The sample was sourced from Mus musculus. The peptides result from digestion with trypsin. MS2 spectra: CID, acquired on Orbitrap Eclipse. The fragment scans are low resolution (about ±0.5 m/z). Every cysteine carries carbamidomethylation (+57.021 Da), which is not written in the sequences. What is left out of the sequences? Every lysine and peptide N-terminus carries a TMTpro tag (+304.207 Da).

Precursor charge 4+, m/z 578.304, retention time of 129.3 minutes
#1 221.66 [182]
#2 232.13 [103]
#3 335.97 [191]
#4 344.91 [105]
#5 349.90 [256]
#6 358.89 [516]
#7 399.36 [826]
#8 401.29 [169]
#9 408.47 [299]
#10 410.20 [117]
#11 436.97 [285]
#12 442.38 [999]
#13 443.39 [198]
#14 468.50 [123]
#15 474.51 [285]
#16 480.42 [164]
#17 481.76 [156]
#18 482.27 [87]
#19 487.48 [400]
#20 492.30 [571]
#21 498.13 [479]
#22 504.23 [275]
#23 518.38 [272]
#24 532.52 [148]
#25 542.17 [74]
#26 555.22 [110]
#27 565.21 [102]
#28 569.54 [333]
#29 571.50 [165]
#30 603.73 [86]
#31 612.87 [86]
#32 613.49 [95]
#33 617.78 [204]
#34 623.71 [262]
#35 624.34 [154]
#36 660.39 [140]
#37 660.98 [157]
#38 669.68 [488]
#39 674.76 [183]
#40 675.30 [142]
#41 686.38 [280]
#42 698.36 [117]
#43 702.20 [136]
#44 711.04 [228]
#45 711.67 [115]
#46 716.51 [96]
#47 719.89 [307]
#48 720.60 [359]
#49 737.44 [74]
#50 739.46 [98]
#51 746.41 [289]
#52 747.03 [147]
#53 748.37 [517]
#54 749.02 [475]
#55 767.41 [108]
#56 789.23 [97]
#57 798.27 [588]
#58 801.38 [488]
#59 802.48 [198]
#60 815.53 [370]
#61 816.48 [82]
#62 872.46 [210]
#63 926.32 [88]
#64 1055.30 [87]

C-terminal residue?
Arginine [R].

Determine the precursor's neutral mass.
2309.187 Da = 4 × (m/z − 1.00728).

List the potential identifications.
VNPTVFFDITADDEPLGR 0.99

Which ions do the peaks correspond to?
y4++ 221.66, y2 232.13, b4++ 358.89, y7++ 401.29, y8++ 436.97, y4 442.38, y4 iso1 443.39, y9++ 487.48, b2 518.38, y5 571.50, b9-H2O++ 660.39, b9++ 669.68, y12++ 674.76, y6 686.38, b10-H2O++ 711.04, b4 716.51, b10++ 719.89, b11-H2O++ 746.41, y13++ 748.37, y14++ 798.27, y7 801.38, y7 iso1 802.48, b5 815.53, b5 iso1 816.48, y8 872.46

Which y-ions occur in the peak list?
y2, y4, y5, y6, y7, y8, y9, y12, y13 and y14.

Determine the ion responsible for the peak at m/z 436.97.
The peak at m/z 436.97 is assigned to y8++, which represents the last 8 residues (ADDEPLGR), charge 2+.

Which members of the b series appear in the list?
b2, b4, b5, b9 and b10.